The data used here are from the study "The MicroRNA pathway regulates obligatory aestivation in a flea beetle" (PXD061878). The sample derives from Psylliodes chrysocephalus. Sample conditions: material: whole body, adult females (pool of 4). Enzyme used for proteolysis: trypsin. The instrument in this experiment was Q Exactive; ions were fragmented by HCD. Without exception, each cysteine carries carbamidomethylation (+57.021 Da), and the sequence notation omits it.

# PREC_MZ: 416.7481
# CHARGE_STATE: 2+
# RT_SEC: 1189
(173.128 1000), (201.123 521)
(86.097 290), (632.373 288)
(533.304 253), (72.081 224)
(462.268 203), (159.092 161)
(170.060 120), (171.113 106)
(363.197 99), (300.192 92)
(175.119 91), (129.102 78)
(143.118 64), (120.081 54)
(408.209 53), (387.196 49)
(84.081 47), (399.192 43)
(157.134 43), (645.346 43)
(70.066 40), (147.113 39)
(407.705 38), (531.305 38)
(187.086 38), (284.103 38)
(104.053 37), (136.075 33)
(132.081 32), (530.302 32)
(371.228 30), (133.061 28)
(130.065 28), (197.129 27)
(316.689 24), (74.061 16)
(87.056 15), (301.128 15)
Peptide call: SIVAVTSR - 0.98
Chemical formula: C35H65N11O12
Bonds covered: 5 of 7
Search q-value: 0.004
Protein match: Apolipophorin (PSYICH_LOCUS3168, A0A9P0CET2)
Position in protein: 3189-3196
Neutral mass: 831.482 Da
Peak assignments: y1 at 175.119 | y3 at 363.197 | y4 at 462.268 | y5 at 533.304 | y6 at 632.373 | y6++ at 316.689 | b2 at 201.123 | b3 at 300.192 | b4 at 371.228 | a2 at 173.128 | internal VA-CO at 143.118 | internal VA at 171.113 | immonium V at 72.081 | immonium T at 74.061 | immonium L/I at 86.097